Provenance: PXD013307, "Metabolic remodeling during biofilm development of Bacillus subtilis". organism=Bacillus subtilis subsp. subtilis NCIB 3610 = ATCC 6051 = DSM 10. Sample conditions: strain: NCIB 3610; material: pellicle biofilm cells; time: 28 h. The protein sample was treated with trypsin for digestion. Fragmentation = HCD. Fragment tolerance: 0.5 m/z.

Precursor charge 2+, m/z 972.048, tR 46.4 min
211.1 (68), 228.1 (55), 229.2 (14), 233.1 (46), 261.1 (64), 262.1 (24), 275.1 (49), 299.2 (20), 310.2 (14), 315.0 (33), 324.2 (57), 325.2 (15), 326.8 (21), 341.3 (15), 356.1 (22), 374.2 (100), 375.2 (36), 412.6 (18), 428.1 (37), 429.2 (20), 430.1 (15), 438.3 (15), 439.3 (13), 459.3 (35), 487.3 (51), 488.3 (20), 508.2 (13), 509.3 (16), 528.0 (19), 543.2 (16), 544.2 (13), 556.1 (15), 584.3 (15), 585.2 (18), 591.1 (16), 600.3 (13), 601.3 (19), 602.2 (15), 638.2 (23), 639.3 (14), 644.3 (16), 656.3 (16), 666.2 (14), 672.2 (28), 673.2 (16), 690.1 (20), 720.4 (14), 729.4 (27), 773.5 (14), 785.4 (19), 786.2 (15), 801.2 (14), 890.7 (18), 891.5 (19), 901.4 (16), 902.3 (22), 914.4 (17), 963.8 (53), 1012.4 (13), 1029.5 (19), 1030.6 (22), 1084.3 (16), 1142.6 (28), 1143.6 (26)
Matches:
  YPLLNAEIQGDELIVKK - confident
Matched intensity: 43%; Protein: Dihydrolipoyllysine-residue succinyltransferase component of 2-oxoglutarate dehydrogenase complex (odhB, P16263); Neutral mass: 1942.081 Da
Interpreted peaks:
| m/z | ion |
|---|---|
| 374.2 | y3+ or b3+ |
| 261.1 | b2+ |
| 963.8 | parent-NH3++ |
| 487.3 | y4+ or b4+ |
| 275.1 | y2+ |
| 233.1 | a2+ |
| 459.3 | a4+ |
| 672.2 | b6+ |
| 1142.6 | y10+ |
| 729.4 | y6+ |
| 356.1 | b3-H2O+ or y3-H2O+ |
| 785.4 | y14++ |
| 601.3 | b5+ |
| 1029.5 | y9+ |
| 914.4 | b8+ |
| 673.2 | b6+ iso1 |
| 644.3 | a6+ |
| 901.4 | y8+ |
| 584.3 | b5-NH3+ |
| 801.2 | b7+ |
| 773.5 | a7+ |
| 600.3 | y5+ |